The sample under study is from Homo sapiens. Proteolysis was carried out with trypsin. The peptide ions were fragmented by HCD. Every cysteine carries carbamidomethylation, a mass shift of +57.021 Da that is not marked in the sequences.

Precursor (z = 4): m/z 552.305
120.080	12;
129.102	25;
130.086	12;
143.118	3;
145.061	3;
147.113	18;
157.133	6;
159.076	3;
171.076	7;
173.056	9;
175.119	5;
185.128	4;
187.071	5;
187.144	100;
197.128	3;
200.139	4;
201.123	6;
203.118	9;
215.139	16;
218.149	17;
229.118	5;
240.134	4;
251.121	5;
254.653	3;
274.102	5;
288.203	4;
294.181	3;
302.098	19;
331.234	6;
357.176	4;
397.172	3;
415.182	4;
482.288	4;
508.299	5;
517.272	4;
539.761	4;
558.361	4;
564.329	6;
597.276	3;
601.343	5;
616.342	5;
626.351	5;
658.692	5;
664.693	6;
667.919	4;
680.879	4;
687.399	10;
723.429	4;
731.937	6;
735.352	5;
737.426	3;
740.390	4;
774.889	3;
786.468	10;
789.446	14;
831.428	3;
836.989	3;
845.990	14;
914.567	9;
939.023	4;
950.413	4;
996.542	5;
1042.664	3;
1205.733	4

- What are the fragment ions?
  a2 187.144; y1-H2O 129.102; DGE internal 302.098; y1 147.113; y2 218.149; b2 215.139; y13^2 789.446; y14^2 845.990; y1-NH3 130.086; y7 786.468; y6 687.399; DG internal 173.056; y8 914.567; IA-CO internal 157.133; y2-NH3 201.123; y3 331.234; y17^3 664.693; y14^3 564.329; y12^2 731.937; y16^3 626.351; GE internal 187.071; LD internal 229.118; y17^2 996.542; y12-NH3^2 723.429; LDGE internal 415.182; IA internal 185.128; y5 558.361; y10 1205.733; y2-H2O 200.139; ENL internal 357.176; y16^2 939.023; DG-CO internal 145.061; y14-H2O^2 836.989; GE-CO internal 159.076; y9 1042.664; b2-H2O 197.128

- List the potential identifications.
  TLDGELDEKYKKVENLIAK
Chance of being right: 0.99

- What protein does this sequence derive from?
  Laminin subunit beta-1 (LAMB1, P07942), residues 1689 to 1707.

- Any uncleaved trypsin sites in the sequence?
  3 found, after K9, K11 and K12.

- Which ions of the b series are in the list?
  b2.